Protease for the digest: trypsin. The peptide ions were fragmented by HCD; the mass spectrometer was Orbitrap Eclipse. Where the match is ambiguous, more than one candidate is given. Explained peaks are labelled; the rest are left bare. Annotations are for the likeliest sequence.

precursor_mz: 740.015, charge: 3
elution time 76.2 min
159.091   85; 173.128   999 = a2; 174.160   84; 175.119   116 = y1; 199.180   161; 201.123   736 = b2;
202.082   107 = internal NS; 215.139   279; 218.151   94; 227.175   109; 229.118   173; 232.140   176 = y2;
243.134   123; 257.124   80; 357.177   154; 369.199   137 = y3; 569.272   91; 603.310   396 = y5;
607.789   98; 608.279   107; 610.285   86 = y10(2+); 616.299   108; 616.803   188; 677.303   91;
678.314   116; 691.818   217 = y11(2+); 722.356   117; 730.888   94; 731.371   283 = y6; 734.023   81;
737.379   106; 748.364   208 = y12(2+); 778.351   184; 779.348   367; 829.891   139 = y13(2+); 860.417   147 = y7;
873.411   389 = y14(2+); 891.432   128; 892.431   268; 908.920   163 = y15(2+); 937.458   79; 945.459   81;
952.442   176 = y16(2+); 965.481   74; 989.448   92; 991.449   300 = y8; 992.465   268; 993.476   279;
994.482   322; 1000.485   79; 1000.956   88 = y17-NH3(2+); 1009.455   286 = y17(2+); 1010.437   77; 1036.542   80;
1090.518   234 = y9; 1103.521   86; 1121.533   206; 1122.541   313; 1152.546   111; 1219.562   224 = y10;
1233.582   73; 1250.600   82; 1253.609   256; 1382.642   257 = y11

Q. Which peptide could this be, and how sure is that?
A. SLNSASYLYEVMEQPHHGR - almost certain, 99%
Probable second peptide in the scan: DIQQTLTQNMER (2+, m/z 738.86): 229.118 [b2], 357.177 [b3], 677.303 [y5], 778.351 [y6], 891.432 [y7]